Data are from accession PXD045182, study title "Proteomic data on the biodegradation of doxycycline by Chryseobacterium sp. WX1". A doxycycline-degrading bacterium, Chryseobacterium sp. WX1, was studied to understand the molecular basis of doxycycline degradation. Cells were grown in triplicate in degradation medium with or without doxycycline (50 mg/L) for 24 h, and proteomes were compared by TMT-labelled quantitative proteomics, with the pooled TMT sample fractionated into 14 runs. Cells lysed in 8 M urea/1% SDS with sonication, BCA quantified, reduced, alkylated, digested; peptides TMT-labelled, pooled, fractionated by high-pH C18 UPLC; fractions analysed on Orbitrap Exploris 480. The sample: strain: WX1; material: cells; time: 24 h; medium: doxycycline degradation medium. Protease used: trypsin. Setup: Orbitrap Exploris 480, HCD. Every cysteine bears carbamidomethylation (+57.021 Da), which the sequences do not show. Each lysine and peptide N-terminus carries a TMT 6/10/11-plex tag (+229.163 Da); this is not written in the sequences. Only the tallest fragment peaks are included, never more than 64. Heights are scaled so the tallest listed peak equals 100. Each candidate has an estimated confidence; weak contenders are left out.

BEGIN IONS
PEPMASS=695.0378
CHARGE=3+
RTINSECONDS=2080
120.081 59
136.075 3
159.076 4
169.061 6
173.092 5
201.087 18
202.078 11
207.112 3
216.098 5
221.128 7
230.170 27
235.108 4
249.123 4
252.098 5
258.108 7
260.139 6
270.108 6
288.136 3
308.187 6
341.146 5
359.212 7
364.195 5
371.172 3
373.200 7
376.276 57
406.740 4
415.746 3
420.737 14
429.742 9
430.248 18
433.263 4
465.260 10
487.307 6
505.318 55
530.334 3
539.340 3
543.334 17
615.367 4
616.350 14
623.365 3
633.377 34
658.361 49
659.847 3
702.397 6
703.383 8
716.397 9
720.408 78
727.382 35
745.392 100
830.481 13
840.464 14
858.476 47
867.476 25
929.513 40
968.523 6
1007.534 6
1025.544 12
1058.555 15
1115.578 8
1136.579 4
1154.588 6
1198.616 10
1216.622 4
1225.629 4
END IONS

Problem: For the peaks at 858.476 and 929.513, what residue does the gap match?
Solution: The match is alanine (A): gap 71.037, residue mass 71.037.

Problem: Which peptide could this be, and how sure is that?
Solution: EAIDSIAEGTFSQEK, probability 0.99

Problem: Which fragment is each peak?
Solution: 745.392 is b5, 720.408 is y4, 120.081 is F immonium, 376.276 is y1, 505.318 is y2, 658.361 is b4, 858.476 is b6, 929.513 is b7, 727.382 is b5-H2O, 633.377 is y3, 230.170 is intact tag, 867.476 is y5, 430.248 is b2, 201.087 is int. AE, 543.334 is b3, 1058.555 is b8, 616.350 is y3-NH3, 840.464 is b6-H2O, 830.481 is a6, 1025.544 is y7, 1198.616 is b10-H2O, 703.383 is y4-NH3, 1115.578 is b9, 359.212 is b1, 258.108 is int. QE, 221.128 is int. TF-CO, 968.523 is y6, 702.397 is y4-H2O, 308.187 is y3-H2O++, 1154.588 is y8, 487.307 is y2-H2O, 1007.534 is y7-H2O, 173.092 is int. AE-CO, 216.098 is int. SQ, 1136.579 is y8-H2O, 159.076 is int. GT, 235.108 is int. FS, 1225.629 is y9, 615.367 is y3-H2O, 249.123 is int. TF, 1216.622 is b10, 207.112 is int. FS-CO